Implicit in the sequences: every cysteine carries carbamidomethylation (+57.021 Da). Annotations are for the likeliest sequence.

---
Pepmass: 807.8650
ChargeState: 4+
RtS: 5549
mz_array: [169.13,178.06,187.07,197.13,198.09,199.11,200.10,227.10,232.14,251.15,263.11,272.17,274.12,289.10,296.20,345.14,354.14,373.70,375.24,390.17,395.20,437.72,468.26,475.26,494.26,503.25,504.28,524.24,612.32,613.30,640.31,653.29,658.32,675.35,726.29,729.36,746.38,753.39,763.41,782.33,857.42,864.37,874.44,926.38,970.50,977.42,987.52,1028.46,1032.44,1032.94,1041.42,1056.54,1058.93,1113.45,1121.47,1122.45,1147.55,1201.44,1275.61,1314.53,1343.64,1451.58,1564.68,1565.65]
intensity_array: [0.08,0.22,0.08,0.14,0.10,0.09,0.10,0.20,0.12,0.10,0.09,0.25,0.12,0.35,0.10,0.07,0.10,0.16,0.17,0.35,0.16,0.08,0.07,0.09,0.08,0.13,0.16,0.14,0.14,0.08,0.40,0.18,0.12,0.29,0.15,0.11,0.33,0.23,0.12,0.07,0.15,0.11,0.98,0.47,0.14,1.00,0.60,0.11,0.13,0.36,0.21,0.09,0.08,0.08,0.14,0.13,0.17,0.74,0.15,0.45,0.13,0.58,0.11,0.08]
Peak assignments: 187.07: int. EG | 199.11: int. PE-CO | 200.10: int. AQ | 227.10: int. PE | 232.14: y2 | 251.15: int. IH | 289.10: int. CQ | 373.70: b7++ | 375.24: b3 | 390.17: int. PEY | 395.20: y3 | 437.72: b8++ | 494.26: b9++ | 503.25: int. PEYI | 504.28: b4 | 524.24: y4 | 640.31: int. PEYIH | 653.29: y5 | 658.32: b6-NH3 | 675.35: b6 | 726.29: y12++ | 729.36: b7-NH3 | 746.38: b7 | 753.39: int. PEYIHI | 782.33: y6 | 857.42: b8-NH3 | 864.37: y14++ | 874.44: b8 | 926.38: y8 | 970.50: b9-NH3 | 977.42: y16++ | 987.52: b9 | 1032.44: y17-H2O++ | 1032.94: y17-NH3++ | 1041.42: y9 | 1121.47: y18++ | 1147.55: b10 | 1201.44: y10 | 1275.61: b11 | 1314.53: y11 | 1451.58: y12 | 1564.68: y13
Call: KFVEGNAQLCQPEYIHICDGSEEEYGR (high)
Modified residues: only the fixed ones | Elemental formula: C138H206N38O48S2 | Theoretical neutral mass: 3227.4288 Da | Precursor mass error: +0.6 ppm | Share of listed intensity explained: 81% | Cleavages seen: 20 of 26 | From protein: Phosphoenolpyruvate carboxykinase, cytosolic [GTP] (Pck1, P07379) | Organism: Rattus norvegicus | Precursor neutral mass: 3227.431 Da | Residues the ladder does not order: K1-V3, G5-N6, P12-E13, G20-S21, G26-R27

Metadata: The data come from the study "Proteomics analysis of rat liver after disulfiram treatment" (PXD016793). The sample comes from Rattus norvegicus. Sample conditions: strain: Sprague-Dawley; material: liver; treatment: disulfiram; dose: 100 mg/kg body weight; medium: standard diet; time: 12 weeks. Proteins were digested with trypsin. Fragmentation by HCD; spectra measured on Q Exactive.